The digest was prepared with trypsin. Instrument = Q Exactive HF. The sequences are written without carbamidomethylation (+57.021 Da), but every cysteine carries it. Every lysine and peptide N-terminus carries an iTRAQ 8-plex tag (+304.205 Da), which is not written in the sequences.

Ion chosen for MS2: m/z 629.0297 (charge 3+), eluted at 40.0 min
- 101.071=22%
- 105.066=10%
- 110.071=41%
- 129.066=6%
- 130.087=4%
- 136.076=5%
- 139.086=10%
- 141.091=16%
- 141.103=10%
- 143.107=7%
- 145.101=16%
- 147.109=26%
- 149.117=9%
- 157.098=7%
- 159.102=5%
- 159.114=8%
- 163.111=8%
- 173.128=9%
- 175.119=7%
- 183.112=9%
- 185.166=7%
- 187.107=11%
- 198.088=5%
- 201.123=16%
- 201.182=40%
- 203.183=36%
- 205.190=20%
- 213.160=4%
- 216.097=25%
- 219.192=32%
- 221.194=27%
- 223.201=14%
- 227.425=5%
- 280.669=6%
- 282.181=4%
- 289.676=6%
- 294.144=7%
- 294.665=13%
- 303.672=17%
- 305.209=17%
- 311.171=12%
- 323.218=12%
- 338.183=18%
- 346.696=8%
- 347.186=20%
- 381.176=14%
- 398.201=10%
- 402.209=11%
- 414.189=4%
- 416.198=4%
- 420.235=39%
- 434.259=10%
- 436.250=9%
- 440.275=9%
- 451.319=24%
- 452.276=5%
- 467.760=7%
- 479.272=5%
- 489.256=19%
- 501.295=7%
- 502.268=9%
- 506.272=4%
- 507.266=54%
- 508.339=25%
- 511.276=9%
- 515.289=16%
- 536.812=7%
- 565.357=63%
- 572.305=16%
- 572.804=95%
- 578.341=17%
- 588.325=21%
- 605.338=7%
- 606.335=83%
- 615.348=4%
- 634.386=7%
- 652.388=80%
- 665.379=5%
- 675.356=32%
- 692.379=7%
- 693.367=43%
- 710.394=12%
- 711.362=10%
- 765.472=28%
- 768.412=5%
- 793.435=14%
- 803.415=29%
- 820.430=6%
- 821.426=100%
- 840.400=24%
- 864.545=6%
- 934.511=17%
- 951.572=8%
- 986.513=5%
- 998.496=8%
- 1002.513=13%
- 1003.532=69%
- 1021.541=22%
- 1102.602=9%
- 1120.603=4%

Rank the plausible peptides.
N(deam)SVSQISVLSGGK [99%]

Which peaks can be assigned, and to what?
b5 at 821.426, b3 at 606.335, y4 at 652.388, b7-H2O at 1003.532, y3 at 565.357, b2 at 507.266, b4 at 693.367, b1 at 420.235, b4-H2O at 675.356, b5-H2O at 803.415, y5 at 765.472, y2 at 508.339, SQ internal at 216.097, y1 at 451.319, Imm-Q at 101.071, b7 at 1021.541, b3-H2O at 588.325, b2-H2O at 489.256, b6 at 934.511, whole tag at 305.209, a3 at 578.341, IS internal at 201.123, a5 at 793.435, SV internal at 187.107, IS-H2O internal at 183.112, IS-CO internal at 173.128, b8-H2O at 1102.602, SV-CO internal at 159.114, y7 at 951.572, VL-CO internal at 185.166, y6 at 864.545, SQ-H2O internal at 198.088, a2 at 479.272, b8 at 1120.603, VL internal at 213.160

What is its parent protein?
Actin-related protein 2/3 complex subunit (A0A8C2Y2V2), residues 349 to 361; number of other genes with the same peptide: 2.

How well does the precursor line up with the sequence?
The error is -5.6 ppm relative to the theoretical m/z of 629.0332.